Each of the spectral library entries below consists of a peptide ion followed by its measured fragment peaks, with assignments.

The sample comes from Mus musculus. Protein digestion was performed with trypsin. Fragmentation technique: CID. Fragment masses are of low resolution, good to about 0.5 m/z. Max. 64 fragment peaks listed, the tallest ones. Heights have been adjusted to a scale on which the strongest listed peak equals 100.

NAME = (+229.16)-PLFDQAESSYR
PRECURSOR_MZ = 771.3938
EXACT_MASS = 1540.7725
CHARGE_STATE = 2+
#mz Relative ion
230.26 6.3
376.31 3.9
412.38 6.9 a2
433.25 5.8
440.30 14.6 b2
512.20 35.8 y4
513.21 3.9 y4 isotope
546.35 4.7
559.30 4.4 a3
587.41 16.0 b3
603.31 13.2
617.37 3.8
641.29 4.9 y5
688.49 3.5
692.01 4.0
693.19 4.1
702.26 100.0 b4
703.29 10.0 b4 isotope
712.23 8.0 y6
714.86 6.2
732.10 6.3
736.00 13.4
738.46 5.6
739.41 36.0
744.99 17.9
750.18 14.5
751.14 5.8
753.46 12.6
755.96 16.3
758.20 4.5
759.42 9.6
762.45 47.1 prec-H2O++
808.79 5.0
822.23 16.6 y7-H2O
823.29 7.2
827.61 7.1
830.41 11.5 b5
840.30 90.3 y7
846.65 14.6
865.18 4.0
875.15 5.1
884.37 9.0 b6-NH3
901.29 10.3 b6
903.20 4.2
925.52 4.8
926.29 6.6
955.32 19.0 y8
1030.50 47.4 b7
1079.43 3.6
1102.38 19.0 y9
1117.43 8.4 b8
1129.02 6.6
1172.60 4.4
1186.47 7.1 b9-H2O
1204.64 7.8 b9
1215.37 6.0 y10
1312.62 26.6
1349.62 5.7 b10-H2O
1367.68 8.6 b10
1383.47 10.0
1384.48 18.5
1385.51 10.7
1386.53 13.0
1387.52 10.3
$$$$
P(correct): 0.99

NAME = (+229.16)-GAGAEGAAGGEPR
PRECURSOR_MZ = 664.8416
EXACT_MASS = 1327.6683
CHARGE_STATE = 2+
#mz Relative ion
230.17 2.7
254.19 2.1 y2-H2O
255.14 5.8 y2-NH3
272.20 44.1 y2
273.00 2.0
287.29 3.7 b1
330.24 1.5
358.21 3.5 b2
372.09 2.0
415.08 2.5 b3
415.92 1.0
436.31 1.9
458.15 1.9
473.23 1.2
486.16 4.2
515.29 2.0
576.05 1.2
586.30 3.8 y6
587.26 2.9
596.05 1.1
600.30 1.0
611.34 1.4
612.20 7.5
615.29 17.9 b5
628.83 2.6
629.82 4.2
632.69 3.5
633.52 2.0
634.48 1.2
636.16 1.5
642.49 1.1
643.64 3.5
644.47 1.6
646.81 5.9
648.04 2.7
655.79 22.9 prec-H2O++
656.83 3.4
658.24 1.1
672.29 2.0
714.24 15.2 y8
715.27 2.3 y8 isotope
743.38 7.9 b7
814.25 7.7 b8
843.36 2.8
863.26 1.8
871.31 2.5 b9
914.26 1.8
928.30 4.8 b10
971.53 6.2 y11
972.35 1.2 y11 isotope
1029.37 7.0
1042.46 2.3 y12
1043.57 1.7 y12 isotope
1057.49 100.0 b11
1059.31 1.3
1099.23 2.3
1154.29 2.4
1170.35 4.2
1171.53 6.2
1172.40 6.3
1173.39 3.9
1174.40 9.4
1175.57 1.1
$$$$
P(correct): 0.99

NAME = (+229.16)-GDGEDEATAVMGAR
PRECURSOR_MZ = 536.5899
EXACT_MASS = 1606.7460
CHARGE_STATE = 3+
#mz Relative ion
197.95 2.1
246.22 1.6
272.23 1.9
287.23 1.6
303.12 15.7 y3
304.18 2.2
315.14 4.8
316.07 2.6
369.22 100.0
370.15 60.9
371.02 4.6
376.17 1.6
429.16 1.7
434.20 9.7 y4
442.25 1.8
452.48 3.5
464.47 1.7
475.13 2.5
476.22 1.7
493.60 3.2
494.29 1.6
501.89 9.9 y10-H2O++
502.88 7.9
503.97 3.5
504.78 4.5
506.58 2.6
510.61 2.4
511.31 2.7
515.44 10.8
516.53 1.9
517.21 2.7
518.99 3.8
522.35 2.7
526.05 1.7
526.75 1.8
527.87 5.1
528.51 2.2
529.37 27.9 b9-H2O++
530.74 62.5 prec-H2O+++
532.57 1.5
533.18 8.9 y5
553.37 3.9
587.68 16.9 b10++
588.32 10.1 b4
590.14 2.9
591.06 3.7
598.12 2.0
604.18 2.1
605.10 2.0
632.91 2.3
653.37 30.9 b11++
657.91 1.7
675.11 1.6
676.08 5.3
681.91 8.0 b12++
703.12 46.1 b5
704.14 83.1
705.17 11.1
706.08 2.7
717.28 4.7 b13++
726.04 1.9
757.13 2.3
758.21 6.9
832.30 1.7
$$$$
P(correct): 0.99